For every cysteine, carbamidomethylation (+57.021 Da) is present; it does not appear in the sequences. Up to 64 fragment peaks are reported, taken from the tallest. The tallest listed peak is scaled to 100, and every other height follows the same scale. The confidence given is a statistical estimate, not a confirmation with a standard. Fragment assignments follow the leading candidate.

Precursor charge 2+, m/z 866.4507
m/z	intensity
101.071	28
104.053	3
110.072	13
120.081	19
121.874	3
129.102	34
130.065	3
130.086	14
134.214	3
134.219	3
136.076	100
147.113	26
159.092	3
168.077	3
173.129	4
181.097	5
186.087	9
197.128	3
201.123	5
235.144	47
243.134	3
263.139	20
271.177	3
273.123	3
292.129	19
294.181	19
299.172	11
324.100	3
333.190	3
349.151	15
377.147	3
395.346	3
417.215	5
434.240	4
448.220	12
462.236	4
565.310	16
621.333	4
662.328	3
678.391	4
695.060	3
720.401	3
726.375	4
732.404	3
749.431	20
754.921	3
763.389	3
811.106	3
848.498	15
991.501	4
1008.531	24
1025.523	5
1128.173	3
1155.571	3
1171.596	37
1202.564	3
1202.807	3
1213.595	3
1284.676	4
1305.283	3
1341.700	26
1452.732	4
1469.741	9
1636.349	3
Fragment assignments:
ion	m/z
y1 +K	147.11
y2 +F	294.18
y4 +RD	565.31
y5 +I	678.39
y6 +A	749.43
y7 +V	848.50
y8 +C	1008.53
y9 +Y	1171.60
y10 +L	1284.68
y11 +G	1341.70
b2 +VY	263.14
b4 +QG	448.22
y1-H2O	129.10
y1-NH3	130.09
y6-NH3	732.40
y8-NH3	991.50
y12-NH3	1452.73
y12-H2O^2	726.38
a2	235.14
internal-QG	186.09
internal-YQ	292.13
internal-QGL	299.17
internal-YC	324.10
internal-YQG	349.15
internal-YQGL	462.24
Imm-Q	101.07
Imm-F	120.08
Imm-Y	136.08
First choice: VYQGLYCVAIRDFK - high
PTMs: only the fixed ones
Formula: C80H122N20O21S
Intensity explained: 80%
Bond coverage: 11 of 13
Protein match: 26S proteasome non-ATPase regulatory subunit 6 (Psmd6, Q99JI4)
Observed mass: 1730.887 Da

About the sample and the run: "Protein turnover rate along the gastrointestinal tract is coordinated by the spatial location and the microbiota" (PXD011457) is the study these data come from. In terms of species, the sample is from Mus musculus. Sample conditions: fraction: SAX fraction pH 3. Proteolysis was carried out with trypsin. Which fragmentation method? HCD.